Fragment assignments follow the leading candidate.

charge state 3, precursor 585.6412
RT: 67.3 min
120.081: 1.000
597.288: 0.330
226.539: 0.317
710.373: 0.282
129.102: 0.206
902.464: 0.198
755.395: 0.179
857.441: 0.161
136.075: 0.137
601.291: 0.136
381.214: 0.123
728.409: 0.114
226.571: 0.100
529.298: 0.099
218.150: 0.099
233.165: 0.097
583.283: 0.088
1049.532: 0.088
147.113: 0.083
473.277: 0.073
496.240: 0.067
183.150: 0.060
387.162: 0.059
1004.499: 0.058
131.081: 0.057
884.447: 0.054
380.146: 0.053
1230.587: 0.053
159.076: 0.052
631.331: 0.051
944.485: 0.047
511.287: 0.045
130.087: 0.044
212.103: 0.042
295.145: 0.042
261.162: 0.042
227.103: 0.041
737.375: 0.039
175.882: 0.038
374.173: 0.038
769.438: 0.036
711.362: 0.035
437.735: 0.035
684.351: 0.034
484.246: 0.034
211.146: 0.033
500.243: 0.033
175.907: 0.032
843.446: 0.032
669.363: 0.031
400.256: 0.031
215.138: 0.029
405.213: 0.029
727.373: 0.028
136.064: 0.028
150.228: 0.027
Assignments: {"y1-H2O": 129.102, "y1-NH3": 130.087, "y1": 147.113, "y2": 218.150, "b3": 387.162, "b4": 500.243, "b5-H2O": 583.283, "b5": 601.291, "y6": 728.409, "y7": 843.446, "y8": 944.485}
Peptide: RDDLTPLTDPNWIAK (almost certain)
PTMs: none; Calculated monoisotopic mass: 1753.8999 Da; Matched intensity: 17%; Bond coverage: 8 of 14; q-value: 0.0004

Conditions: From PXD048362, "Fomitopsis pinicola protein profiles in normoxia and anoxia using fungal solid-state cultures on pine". The sample was sourced from Fomitopsis pinicola. Shotgun proteomics compared the brown-rot fungus Fomitopsis pinicola grown in solid-state culture on pine wood under normoxia (air) and anoxia (nitrogen). The aim was to characterise the molecular changes, including wood-degrading enzymes, induced by each atmosphere. The proteins underwent trypsin digestion. For these measurements the instrument was Orbitrap Exploris 480.